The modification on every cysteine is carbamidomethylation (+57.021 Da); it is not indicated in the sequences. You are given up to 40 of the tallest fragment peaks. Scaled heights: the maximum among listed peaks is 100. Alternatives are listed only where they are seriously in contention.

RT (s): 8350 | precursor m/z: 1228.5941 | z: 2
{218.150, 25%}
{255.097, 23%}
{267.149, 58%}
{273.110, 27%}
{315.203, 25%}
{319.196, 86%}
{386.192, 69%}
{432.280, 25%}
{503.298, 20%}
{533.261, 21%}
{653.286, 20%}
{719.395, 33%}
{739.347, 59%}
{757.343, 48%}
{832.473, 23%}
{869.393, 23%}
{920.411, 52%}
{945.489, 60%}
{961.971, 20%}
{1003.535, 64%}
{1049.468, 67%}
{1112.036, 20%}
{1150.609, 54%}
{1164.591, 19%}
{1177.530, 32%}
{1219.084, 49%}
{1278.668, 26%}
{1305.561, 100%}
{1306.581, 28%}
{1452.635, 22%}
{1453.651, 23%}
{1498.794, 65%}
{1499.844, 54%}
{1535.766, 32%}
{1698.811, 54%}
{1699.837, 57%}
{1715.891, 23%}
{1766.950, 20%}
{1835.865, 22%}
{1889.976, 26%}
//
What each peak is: no ion series assigned
Top candidate: unidentified

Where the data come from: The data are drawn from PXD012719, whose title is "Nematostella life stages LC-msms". The sample derives from Nematostella vectensis. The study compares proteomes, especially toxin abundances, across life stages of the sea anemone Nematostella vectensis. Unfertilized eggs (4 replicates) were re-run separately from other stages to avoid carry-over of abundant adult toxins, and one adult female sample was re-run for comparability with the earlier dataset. Peptides were generated by digestion with trypsin. These are HCD spectra acquired on Q Exactive.